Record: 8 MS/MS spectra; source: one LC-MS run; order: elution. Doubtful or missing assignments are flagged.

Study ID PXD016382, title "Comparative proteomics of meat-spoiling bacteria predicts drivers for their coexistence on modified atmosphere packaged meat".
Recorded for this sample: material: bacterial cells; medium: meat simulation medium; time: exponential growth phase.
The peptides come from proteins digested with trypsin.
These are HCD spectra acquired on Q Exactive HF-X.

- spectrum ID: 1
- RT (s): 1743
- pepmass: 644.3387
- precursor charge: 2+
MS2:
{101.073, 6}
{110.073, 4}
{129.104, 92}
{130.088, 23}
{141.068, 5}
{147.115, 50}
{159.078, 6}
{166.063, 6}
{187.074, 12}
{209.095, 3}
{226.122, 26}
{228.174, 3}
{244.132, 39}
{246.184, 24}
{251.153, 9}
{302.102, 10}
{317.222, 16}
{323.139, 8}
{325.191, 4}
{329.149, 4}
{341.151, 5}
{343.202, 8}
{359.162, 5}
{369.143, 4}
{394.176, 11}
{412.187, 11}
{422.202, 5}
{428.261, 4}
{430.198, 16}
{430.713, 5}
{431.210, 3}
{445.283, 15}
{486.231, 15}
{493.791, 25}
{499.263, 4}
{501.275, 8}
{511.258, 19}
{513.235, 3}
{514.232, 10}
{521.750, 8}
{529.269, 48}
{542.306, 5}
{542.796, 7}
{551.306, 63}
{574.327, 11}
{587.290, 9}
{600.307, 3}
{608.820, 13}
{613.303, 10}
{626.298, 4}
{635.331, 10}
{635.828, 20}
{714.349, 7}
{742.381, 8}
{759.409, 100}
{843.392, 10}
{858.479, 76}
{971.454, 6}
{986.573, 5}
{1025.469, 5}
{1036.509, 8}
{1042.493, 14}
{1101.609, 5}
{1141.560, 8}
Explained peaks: none made
Interpretation: no peptide assigned
Observed mass: 1286.663 Da

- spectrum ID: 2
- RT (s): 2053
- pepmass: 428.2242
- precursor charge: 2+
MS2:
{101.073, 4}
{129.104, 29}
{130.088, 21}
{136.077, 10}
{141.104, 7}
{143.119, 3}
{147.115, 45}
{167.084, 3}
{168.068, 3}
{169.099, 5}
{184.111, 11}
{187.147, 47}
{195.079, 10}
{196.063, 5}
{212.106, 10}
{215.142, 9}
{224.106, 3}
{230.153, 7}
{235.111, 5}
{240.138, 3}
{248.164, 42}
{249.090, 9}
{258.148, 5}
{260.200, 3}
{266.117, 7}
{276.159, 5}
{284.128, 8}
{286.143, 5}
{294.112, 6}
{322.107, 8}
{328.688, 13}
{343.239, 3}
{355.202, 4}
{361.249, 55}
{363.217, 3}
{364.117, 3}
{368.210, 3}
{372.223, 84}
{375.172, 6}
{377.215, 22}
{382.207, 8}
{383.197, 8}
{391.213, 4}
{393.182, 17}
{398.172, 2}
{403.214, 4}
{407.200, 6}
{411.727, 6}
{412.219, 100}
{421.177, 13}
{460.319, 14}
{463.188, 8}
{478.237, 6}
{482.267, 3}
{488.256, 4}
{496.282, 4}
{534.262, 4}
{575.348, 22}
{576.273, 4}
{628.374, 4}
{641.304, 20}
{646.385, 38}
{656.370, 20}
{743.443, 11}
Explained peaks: 129.104 = y1-H2O | 130.088 = y1-NH3 | 136.077 = Y immonium | 147.115 = y1 | 187.147 = a2 | 215.142 = b2 | 258.148 = y2-H2O | 276.159 = y2 | 407.200 = y3 | 478.237 = y4 | 641.304 = y5
Interpretation: TLYAMEK
Conf.: strong, 90%
Modifications: none
Chemical formula: C38H62N8O12S
Monoisotopic mass: 854.4208 Da
Precursor mass error: +15.2 ppm
Observed mass: 854.434 Da

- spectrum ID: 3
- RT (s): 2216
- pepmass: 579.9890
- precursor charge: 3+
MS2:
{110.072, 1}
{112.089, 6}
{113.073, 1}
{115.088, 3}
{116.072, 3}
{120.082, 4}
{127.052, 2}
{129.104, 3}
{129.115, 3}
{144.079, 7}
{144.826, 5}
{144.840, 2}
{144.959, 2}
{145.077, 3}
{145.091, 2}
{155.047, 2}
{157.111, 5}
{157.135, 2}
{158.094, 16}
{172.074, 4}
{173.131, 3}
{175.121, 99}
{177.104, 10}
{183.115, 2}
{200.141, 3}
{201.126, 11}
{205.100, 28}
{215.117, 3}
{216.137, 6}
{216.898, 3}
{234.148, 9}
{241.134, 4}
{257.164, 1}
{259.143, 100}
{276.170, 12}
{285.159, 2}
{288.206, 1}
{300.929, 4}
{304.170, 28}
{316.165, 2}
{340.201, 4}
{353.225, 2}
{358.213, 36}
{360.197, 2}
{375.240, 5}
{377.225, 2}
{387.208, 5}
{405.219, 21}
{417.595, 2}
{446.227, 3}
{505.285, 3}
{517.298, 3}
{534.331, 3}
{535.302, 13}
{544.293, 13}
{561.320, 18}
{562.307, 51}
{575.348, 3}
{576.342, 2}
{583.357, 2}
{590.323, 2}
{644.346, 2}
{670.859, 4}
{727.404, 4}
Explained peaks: 110.072 = H immonium | 112.089 = R-NH3 immonium | 129.104 = y1-H2O | 129.115 = R immonium | 144.079 = a2 | 155.047 = b2-NH3 | 172.074 = b2 | 216.137 = y2-H2O | 234.148 = y2 | 257.164 = a3 | 285.159 = b3 | 446.227 = y4 | 590.323 = b10++ | 670.859 = y11++ | 727.404 = y12++
Interpretation: GNIIYRPVHELPDSK
Conf.: moderate, 70%
Observed mass: 1736.945 Da

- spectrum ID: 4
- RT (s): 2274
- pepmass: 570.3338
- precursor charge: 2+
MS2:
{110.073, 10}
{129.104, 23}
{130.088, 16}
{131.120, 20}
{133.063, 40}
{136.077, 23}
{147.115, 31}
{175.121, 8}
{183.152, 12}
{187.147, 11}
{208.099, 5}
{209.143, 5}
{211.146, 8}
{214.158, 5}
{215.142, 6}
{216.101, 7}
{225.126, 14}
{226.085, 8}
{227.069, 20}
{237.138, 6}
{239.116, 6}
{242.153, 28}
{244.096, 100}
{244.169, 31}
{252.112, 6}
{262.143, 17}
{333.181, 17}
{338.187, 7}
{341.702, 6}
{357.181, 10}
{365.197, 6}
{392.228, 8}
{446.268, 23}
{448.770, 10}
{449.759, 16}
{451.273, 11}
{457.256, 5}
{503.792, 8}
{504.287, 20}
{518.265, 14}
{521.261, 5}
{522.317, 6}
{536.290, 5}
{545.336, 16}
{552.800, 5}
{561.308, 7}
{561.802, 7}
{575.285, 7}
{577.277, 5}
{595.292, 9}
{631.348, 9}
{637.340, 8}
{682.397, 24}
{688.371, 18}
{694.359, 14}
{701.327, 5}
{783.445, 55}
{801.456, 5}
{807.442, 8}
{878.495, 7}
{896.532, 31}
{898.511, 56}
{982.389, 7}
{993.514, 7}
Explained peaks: 129.104 = y1-H2O | 130.088 = y1-NH3 | 147.115 = y1 | 214.158 = a2 | 225.126 = b2-NH3 | 242.153 = b2 | 392.228 = y7-H2O++ | 449.759 = y8++ | 575.285 = y5 | 688.371 = y6 | 783.445 = y7-H2O | 801.456 = y7 | 898.511 = y8
Interpretation: IQPILENANK
Conf.: strong, 90%
Modifications: none
Chemical formula: C50H86N14O16
Monoisotopic mass: 1138.6346 Da
Precursor mass error: +16.2 ppm
Observed mass: 1138.653 Da
Likely also present: DQITHVLADK, 2+, precursor 570.31. Ions: 244.096 = b2 | 262.143 = y2 | 333.181 = y3 | 357.181 = b3 | 446.268 = y4 | 545.336 = y5 | 595.292 = b5 | 682.397 = y6 | 694.359 = b6 | 807.442 = b7 | 896.532 = y8 | 993.514 = b9

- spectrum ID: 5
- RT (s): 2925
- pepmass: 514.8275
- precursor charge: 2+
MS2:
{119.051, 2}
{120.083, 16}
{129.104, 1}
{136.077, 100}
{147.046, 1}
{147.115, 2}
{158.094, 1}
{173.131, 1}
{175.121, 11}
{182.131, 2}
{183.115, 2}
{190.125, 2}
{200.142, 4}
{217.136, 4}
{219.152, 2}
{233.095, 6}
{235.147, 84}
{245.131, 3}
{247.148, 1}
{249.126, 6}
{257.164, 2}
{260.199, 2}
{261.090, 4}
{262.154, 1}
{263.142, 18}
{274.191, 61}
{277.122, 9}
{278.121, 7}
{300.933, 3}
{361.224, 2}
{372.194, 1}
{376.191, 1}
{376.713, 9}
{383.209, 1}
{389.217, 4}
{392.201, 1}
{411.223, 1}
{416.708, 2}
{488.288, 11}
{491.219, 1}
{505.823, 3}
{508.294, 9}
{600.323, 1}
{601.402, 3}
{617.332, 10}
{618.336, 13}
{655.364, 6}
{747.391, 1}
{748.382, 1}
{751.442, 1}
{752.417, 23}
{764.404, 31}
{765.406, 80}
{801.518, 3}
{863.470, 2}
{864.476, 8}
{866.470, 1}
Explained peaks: 147.115 = y1 | 200.142 = a2 | 260.199 = y2 | 411.223 = b4-NH3 | 505.823 = precursor-H2O++ | 601.402 = y5 | 751.442 = b7-H2O | 752.417 = b7-NH3 | 801.518 = y7
Interpretation: QVTVLVEIK
Conf.: very weak, 35%
Observed mass: 1027.640 Da

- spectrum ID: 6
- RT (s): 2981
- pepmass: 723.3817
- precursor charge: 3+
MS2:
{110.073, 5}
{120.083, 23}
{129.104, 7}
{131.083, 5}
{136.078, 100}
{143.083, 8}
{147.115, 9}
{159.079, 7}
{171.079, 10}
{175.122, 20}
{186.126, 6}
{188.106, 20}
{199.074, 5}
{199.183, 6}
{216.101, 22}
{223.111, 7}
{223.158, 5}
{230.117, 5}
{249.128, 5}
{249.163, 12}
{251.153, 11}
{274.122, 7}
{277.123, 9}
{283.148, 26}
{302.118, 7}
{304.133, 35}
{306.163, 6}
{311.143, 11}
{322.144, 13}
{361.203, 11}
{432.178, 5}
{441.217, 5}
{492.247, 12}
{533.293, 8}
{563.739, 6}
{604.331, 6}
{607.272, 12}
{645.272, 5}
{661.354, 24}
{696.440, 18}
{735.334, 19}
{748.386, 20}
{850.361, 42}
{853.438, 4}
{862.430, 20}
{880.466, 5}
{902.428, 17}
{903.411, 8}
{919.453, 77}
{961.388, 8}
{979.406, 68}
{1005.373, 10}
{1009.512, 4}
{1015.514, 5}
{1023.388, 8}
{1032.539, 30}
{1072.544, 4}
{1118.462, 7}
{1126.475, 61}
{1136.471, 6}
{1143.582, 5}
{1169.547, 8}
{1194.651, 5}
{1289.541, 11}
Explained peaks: none made
Interpretation: unknown
Observed mass: 2167.123 Da

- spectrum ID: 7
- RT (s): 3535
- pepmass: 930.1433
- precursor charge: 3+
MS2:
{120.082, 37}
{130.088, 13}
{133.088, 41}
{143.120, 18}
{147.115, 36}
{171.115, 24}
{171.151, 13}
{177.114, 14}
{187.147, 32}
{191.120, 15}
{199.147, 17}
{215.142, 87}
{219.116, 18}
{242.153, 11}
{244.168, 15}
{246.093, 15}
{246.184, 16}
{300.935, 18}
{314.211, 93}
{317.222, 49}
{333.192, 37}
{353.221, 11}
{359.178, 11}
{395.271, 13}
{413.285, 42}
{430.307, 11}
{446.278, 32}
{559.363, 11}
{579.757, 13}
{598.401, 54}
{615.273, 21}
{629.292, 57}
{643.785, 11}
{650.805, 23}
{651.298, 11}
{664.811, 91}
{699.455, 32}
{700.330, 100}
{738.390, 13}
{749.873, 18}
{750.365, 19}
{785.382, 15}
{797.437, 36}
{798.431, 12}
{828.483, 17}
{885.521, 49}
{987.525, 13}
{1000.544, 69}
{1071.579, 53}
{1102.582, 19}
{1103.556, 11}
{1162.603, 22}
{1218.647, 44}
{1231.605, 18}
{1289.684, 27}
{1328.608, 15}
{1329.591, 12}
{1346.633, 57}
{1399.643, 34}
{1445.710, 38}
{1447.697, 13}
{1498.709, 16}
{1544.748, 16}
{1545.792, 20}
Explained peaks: none made
Interpretation: none found
Observed mass: 2787.408 Da

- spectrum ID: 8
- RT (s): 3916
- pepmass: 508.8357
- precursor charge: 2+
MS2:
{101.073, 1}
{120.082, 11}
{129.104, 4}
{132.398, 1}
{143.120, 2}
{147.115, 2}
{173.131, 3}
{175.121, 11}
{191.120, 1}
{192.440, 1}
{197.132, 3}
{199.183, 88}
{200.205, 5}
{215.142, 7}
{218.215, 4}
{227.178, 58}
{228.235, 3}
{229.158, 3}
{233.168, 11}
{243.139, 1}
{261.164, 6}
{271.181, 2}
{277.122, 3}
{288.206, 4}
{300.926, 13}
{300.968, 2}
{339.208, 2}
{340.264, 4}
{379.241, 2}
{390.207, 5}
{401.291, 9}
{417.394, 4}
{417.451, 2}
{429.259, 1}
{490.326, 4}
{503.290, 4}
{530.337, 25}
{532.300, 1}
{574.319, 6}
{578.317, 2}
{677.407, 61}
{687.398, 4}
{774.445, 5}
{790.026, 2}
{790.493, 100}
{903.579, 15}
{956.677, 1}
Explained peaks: 120.082 = F immonium | 175.121 = y1 | 199.183 = a2 | 215.142 = internal EI-CO | 227.178 = b2 | 233.168 = internal LF-CO | 243.139 = internal EI | 261.164 = internal LF | 271.181 = y2-NH3 | 277.122 = internal FE | 288.206 = y2 | 339.208 = y5++ | 340.264 = b3 | 390.207 = internal LFE | 401.291 = y3 | 503.290 = internal LLFE | 530.337 = y4 | 677.407 = y5 | 790.493 = y6 | 903.579 = y7
Interpretation: LLLFEILR
Conf.: very strong, 98%
Modifications: none
Chemical formula: C50H85N11O11
Monoisotopic mass: 1015.6430 Da
Precursor mass error: +13.6 ppm
Observed mass: 1015.657 Da